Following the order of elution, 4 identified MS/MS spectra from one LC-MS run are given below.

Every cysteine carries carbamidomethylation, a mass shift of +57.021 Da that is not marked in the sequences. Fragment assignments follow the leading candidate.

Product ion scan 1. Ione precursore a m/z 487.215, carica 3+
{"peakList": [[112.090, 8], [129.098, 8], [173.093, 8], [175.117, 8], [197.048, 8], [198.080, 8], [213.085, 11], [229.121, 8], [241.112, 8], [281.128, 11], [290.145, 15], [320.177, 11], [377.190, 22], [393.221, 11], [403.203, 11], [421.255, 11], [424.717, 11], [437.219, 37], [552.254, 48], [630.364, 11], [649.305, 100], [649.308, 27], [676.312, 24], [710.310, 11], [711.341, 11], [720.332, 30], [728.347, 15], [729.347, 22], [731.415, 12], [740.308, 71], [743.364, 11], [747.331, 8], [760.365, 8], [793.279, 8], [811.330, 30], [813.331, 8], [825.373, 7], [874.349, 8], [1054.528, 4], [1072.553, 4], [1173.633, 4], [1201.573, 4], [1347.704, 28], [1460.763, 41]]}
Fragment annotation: y5+ at 649.31 | b6+ at 740.31 | y4+ at 552.25 | y3+ at 437.22 | b7+ at 811.33 | y6+ at 720.33 | b6-CH4SO+ at 676.31 | y2+ at 290.15 | b2+ at 320.18 | a3+ at 393.22 | internal PD at 213.09 | b3-H2O+ at 403.20 | imm R-NH3 at 112.09 | y1+ at 175.12 | y8-H2O+ at 874.35
Putative peptide: RYTM(+15.99)GDAPDFDR, firm
Calculated mass: 1458.6198 Da; Share of listed intensity explained: 55%; Residues whose order the peaks leave open: R1-Y2, T3-D6

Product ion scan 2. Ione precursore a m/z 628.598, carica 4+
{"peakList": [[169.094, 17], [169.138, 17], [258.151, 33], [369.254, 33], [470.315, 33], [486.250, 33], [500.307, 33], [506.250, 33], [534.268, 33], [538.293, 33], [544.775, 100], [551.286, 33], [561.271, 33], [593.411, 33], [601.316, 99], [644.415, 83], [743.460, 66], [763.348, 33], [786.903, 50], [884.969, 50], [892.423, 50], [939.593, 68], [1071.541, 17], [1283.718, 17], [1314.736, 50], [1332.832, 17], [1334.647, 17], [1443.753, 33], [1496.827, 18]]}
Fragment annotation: b9++ at 544.78 | b10++ at 601.32 | y6+ at 644.42 | y9+ at 939.59 | y7+ at 743.46 | b13++ at 786.90 | b15++ at 884.97 | b7+ at 892.42 | b11+ at 1314.74 | y2-H2O+ at 258.15 | y9++ at 470.32 | b8-H2O++ at 486.25 | internal RHPD at 506.25 | b4-NH3+ at 534.27 | b4+ at 551.29 | internal PVVLAL at 593.41 | b6+ at 763.35 | b12+ at 1443.75 | internal LALA at 369.25 | b9-NH3+ at 1071.54
Putative peptide: AWRHPDEPVLLEEPVVLALAEK, good
Calculated mass: 2510.3533 Da; Share of listed intensity explained: 83%; Residues whose order the peaks leave open: A1-H4, P5-D6, P8-V9, P14-V15, L17-K22

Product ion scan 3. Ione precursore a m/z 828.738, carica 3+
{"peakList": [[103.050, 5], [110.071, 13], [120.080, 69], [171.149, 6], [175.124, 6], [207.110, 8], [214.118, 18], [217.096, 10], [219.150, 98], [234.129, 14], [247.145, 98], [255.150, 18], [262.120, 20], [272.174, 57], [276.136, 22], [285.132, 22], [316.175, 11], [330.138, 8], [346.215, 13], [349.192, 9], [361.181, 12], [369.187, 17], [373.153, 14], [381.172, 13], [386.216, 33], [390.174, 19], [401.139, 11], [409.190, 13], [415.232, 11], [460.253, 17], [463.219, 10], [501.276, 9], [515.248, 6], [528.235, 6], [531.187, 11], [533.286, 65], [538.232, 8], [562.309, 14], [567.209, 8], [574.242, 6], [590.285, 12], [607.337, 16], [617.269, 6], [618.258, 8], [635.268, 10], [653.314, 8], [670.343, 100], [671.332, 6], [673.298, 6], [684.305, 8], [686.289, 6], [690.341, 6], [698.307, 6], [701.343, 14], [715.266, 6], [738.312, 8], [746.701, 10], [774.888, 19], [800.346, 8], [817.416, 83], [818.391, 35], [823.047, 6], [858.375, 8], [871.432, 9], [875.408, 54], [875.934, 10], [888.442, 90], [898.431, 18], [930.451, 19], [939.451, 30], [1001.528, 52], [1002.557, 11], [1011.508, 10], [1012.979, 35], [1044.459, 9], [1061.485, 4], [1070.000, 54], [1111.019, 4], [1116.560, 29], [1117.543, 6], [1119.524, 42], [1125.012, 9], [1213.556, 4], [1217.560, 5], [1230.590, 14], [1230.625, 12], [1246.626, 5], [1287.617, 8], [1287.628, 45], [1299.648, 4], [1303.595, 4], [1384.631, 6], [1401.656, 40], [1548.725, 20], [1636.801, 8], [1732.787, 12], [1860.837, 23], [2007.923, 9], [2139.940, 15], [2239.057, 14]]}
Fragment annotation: y5+ at 670.34 | a2+ at 219.15 | b2+ at 247.15 | y7+ at 888.44 | y6+ at 817.42 | imm F at 120.08 | y4+ at 533.29 | y2+ at 272.17 | y18++ at 1070.00 | y15++ at 875.41 | y8+ at 1001.53 | y11+ at 1287.63 | y19++ at 1119.52 | y12+ at 1401.66 | y14++ at 818.39 | y17++ at 1012.98 | y3+ at 386.22 | y16++ at 939.45 | y9+ at 1116.56 | y16-NH3+ at 1860.84 | internal FH at 285.13 | internal FQ at 276.14 | y13+ at 1548.73 | internal NF at 262.12 | internal NFQ at 390.17 | y16-H2O++ at 930.45 | y13++ at 774.89 | internal VN at 214.12 | y2-NH3+ at 255.15 | y3-NH3+ at 369.19 | b4+ at 460.25 | b5+ at 607.34 | y10+ at 1230.59 | internal NF-CO at 234.13 | y12++ at 701.34 | b3+ at 346.22 | imm H at 110.07 | b5-NH3+ at 590.29 | y15-NH3+ at 1732.79 | internal NGND at 401.14 | y19+++ at 746.70 | y8++ at 501.28 | y7-NH3+ at 871.43 | y17-NH3+ at 2007.92 | internal QNS at 330.14 | y5-NH3+ at 653.31 | y1+ at 175.12 | parent-NH3+++ at 823.05 | y12-NH3+ at 1384.63 | y19-NH3++ at 1111.02 | y18-NH3++ at 1061.49 | y10-NH3+ at 1213.56
Putative peptide: FVVNFQNSFNGNDIAFHFNPR, firm
Calculated mass: 2483.1771 Da; Share of listed intensity explained: 78%; Residues whose order the peaks leave open: F1-V2

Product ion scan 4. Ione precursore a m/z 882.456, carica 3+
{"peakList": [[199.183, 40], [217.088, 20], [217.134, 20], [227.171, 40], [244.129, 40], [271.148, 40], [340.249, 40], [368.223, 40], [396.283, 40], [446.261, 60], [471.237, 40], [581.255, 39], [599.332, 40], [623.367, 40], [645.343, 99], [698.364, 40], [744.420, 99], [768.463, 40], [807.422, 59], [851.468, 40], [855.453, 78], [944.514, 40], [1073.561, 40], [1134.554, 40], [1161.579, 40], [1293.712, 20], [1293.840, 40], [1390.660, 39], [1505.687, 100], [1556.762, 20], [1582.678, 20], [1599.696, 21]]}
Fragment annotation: y14+ at 1505.69 | y6+ at 645.34 | y7+ at 744.42 | y8-H2O+ at 855.45 | y4+ at 446.26 | a2+ at 199.18 | b2+ at 227.17 | y2-H2O+ at 244.13 | b3+ at 340.25 | internal LLDE at 471.24 | b7+ at 768.46 | b8-H2O+ at 851.47 | y9+ at 944.51 | y10+ at 1073.56 | y13+ at 1390.66
Putative peptide: ILLLDEATSALDTESEAEVQAALDK, good
Calculated mass: 2644.3331 Da; Share of listed intensity explained: 59%; Residues whose order the peaks leave open: L4-A7, T8-L11, T13-S15, A17-E18, Q20-A21, A22-K25

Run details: The peptides result from digestion with trypsin.